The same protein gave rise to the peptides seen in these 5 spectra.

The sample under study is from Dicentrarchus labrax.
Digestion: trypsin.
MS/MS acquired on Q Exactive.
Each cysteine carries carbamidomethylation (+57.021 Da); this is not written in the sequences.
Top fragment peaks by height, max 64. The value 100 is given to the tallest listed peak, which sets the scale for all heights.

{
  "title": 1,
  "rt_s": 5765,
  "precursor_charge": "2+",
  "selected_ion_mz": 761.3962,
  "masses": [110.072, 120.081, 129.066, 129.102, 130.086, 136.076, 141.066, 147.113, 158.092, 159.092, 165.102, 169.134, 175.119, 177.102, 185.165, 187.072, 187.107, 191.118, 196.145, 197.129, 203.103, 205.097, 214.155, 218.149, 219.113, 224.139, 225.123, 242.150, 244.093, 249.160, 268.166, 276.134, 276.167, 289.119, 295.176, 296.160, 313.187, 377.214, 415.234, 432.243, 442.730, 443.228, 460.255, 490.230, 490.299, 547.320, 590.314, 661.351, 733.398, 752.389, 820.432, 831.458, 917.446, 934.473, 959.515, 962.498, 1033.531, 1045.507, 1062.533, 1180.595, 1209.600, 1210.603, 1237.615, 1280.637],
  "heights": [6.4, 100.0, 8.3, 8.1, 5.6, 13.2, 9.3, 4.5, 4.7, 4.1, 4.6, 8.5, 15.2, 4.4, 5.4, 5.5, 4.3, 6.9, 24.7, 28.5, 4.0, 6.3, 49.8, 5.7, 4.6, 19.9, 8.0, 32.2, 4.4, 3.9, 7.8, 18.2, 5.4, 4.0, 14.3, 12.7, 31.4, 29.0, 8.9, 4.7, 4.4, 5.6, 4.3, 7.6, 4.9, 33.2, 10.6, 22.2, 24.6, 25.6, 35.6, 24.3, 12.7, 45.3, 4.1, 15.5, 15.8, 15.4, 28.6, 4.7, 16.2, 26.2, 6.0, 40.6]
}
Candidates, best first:
1. QLAFQNSWGITTR | 99%
Explained peaks:
120.08	imm F
158.09	y1-NH3
159.09	imm W
175.12	y1
191.12	internal-AF-CO
203.10	internal-TT
214.16	a2
219.11	internal-AF
224.14	b2-H2O
225.12	b2-NH3
242.15	b2
276.13	internal-FQ
276.17	y2
295.18	b3-H2O
296.16	b3-NH3
313.19	b3
377.21	y3
443.23	b4-NH3
460.26	b4
490.30	y4
547.32	y5
733.40	y6
752.39	prec-H2O^2
820.43	y7
917.45	y8-NH3
934.47	y8
1045.51	y9-NH3
1062.53	y9
1209.60	y10
1280.64	y11

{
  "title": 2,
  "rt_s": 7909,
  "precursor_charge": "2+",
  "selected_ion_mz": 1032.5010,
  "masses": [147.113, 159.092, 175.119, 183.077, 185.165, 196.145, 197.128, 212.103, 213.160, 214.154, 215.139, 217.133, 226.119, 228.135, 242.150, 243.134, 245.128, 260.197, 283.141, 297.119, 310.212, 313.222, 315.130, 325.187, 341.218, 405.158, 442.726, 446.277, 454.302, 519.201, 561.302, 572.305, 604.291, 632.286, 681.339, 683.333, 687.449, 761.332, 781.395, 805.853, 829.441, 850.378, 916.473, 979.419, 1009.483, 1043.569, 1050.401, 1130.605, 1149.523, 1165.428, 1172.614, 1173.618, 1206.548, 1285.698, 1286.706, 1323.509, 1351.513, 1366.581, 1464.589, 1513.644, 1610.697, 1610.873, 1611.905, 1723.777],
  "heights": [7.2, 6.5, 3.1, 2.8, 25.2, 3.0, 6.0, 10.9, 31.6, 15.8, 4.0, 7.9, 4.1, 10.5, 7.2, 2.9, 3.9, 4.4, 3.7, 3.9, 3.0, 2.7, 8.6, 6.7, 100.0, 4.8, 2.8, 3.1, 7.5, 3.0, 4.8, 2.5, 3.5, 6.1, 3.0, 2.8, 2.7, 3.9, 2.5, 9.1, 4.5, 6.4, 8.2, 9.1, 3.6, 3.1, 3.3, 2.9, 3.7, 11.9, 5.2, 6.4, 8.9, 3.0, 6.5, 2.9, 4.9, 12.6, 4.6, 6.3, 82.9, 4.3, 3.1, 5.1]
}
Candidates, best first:
1. IVQIPFCGGIECEDWIK | 99%
Explained peaks:
147.11	y1
159.09	imm W
185.17	a2
213.16	b2
214.15	internal-QI-CO
215.14	internal-IE-CO
217.13	internal-PF-CO
228.14	internal-VQ
242.15	internal-QI
243.13	internal-IE
245.13	internal-PF
260.20	y2
313.22	a3
341.22	b3
405.16	internal-PFC
446.28	y3
454.30	b4
519.20	internal-PFCGG
561.30	y4
632.29	internal-PFCGGI
805.85	y13^2
850.38	y6
979.42	y7
1149.52	y9
1206.55	y10
1366.58	y11
1513.64	y12
1610.70	y13
1723.78	y14

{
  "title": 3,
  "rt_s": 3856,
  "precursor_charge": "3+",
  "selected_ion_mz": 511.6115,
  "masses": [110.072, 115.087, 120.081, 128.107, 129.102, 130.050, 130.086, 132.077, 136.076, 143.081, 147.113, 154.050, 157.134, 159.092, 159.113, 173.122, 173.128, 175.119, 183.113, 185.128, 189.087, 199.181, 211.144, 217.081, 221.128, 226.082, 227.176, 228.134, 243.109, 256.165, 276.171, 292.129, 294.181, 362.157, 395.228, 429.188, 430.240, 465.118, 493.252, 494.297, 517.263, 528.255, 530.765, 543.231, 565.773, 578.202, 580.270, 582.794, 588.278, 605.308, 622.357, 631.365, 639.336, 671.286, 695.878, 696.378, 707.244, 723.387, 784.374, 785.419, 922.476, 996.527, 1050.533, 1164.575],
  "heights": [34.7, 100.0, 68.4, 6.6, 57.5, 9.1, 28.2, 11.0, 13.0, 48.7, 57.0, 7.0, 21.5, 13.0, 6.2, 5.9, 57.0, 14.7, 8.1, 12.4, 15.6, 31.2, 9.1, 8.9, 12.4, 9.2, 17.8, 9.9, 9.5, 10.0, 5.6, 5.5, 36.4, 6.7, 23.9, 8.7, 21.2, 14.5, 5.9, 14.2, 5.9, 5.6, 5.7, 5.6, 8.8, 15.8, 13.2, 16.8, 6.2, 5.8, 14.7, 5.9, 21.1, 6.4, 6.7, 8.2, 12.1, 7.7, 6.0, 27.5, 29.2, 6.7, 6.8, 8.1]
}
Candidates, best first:
1. AALLNQHYQVTFK | 99%
Explained peaks:
110.07	imm H
115.09	a2
120.08	imm F
129.10	y1-H2O
130.09	y1-NH3
136.08	imm Y
143.08	b2
147.11	y1
157.13	internal-AL-CO
185.13	internal-AL
199.18	internal-LL-CO
227.18	internal-LL
228.13	internal-LN
243.11	internal-NQ
256.17	b3
276.17	y2-H2O
292.13	internal-YQ
294.18	y2
395.23	y3
429.19	internal-QHY
493.25	internal-LNQH
494.30	y4
517.26	y8-NH3^2
528.26	internal-HYQV
543.23	internal-NQHY
582.79	y9^2
622.36	y5
639.34	y10^2
695.88	y11^2
696.38	y11^2 iso1
785.42	y6
922.48	y7
1050.53	y8
1164.58	y9

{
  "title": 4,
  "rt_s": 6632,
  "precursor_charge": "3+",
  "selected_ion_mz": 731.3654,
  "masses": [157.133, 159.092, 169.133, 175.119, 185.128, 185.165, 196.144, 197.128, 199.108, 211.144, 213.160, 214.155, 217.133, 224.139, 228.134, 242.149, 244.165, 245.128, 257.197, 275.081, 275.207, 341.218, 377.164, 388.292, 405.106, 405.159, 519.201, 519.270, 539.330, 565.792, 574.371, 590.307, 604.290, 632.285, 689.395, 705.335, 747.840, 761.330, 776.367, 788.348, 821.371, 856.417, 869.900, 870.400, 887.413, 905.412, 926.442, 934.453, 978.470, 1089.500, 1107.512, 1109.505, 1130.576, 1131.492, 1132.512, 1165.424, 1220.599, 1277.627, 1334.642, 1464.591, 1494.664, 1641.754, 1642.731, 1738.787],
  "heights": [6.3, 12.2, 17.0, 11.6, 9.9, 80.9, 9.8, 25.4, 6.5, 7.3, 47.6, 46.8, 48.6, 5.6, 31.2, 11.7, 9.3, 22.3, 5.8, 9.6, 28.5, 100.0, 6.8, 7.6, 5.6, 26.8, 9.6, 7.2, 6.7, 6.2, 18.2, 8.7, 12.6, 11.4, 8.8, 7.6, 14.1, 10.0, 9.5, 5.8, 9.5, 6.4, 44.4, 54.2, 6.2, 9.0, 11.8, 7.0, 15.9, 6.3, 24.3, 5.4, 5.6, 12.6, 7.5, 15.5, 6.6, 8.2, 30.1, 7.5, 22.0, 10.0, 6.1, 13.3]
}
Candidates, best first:
1. IVQIPFCGGIECEDWIKK | 99%
Explained peaks:
159.09	imm W
185.17	a2
211.14	internal-IP
213.16	b2
214.16	internal-QI-CO
217.13	internal-PF-CO
228.13	internal-VQ
242.15	internal-QI
245.13	internal-PF
257.20	y2-H2O
275.08	internal-CGG
275.21	y2
341.22	b3
388.29	y3
405.11	internal-CED
405.16	internal-PFC
519.20	internal-PFCGG
574.37	y4
632.29	internal-PFCGGI
689.40	y5
747.84	y12^2
821.37	y13^2
869.90	y14^2
870.40	y14^2 iso1
926.44	y15^2
978.47	y7
1089.50	y8-H2O
1107.51	y8
1220.60	y9
1277.63	y10
1334.64	y11
1494.66	y12
1738.79	y14

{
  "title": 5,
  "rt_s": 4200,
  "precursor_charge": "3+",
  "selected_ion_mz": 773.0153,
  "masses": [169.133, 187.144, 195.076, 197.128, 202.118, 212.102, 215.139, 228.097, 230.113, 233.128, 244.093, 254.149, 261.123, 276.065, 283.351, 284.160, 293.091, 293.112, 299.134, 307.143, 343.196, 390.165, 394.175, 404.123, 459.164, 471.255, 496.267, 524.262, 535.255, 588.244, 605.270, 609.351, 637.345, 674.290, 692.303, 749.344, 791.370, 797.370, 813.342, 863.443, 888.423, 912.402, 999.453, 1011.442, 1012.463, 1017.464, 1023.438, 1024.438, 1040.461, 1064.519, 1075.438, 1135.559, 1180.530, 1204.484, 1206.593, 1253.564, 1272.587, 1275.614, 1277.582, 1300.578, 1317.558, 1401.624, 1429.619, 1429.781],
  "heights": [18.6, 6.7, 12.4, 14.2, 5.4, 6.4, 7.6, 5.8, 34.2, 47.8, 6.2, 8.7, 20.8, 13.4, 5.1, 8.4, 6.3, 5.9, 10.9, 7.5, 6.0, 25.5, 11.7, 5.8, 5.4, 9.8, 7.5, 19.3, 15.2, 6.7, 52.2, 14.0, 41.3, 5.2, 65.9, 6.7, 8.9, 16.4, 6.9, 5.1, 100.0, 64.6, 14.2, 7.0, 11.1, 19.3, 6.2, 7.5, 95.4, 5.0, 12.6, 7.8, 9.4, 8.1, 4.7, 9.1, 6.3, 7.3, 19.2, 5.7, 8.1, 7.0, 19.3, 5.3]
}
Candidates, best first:
1. RGFYICDQPYEPVSPNSCK | 99%
Explained peaks:
169.13	internal-PV-CO
197.13	internal-PV
212.10	internal-PN
233.13	internal-PY-CO
244.09	internal-DQ
261.12	internal-PY
276.07	internal-CD
284.16	internal-PVS
293.11	internal-YE
299.13	internal-SPN
307.14	y2
390.17	internal-PYE
394.18	y3
404.12	internal-CDQ
459.16	internal-PNSC
496.27	a4
524.26	b4
588.24	y5-NH3
605.27	y5
609.35	a5
637.35	b5
674.29	y6-H2O
692.30	y6
791.37	y7
797.37	b6
888.42	y8
912.40	b7
999.45	y9-H2O
1012.46	a8
1017.46	y9
1023.44	b8-NH3
1024.44	b8-NH3 iso1
1040.46	b8
1180.53	y10
1272.59	a10
1277.58	y11
1300.58	b10
1401.62	a11
1429.62	b11

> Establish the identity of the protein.
Bifunctional glutamate/proline--tRNA ligase (eprs1, A0A8C4NRT5).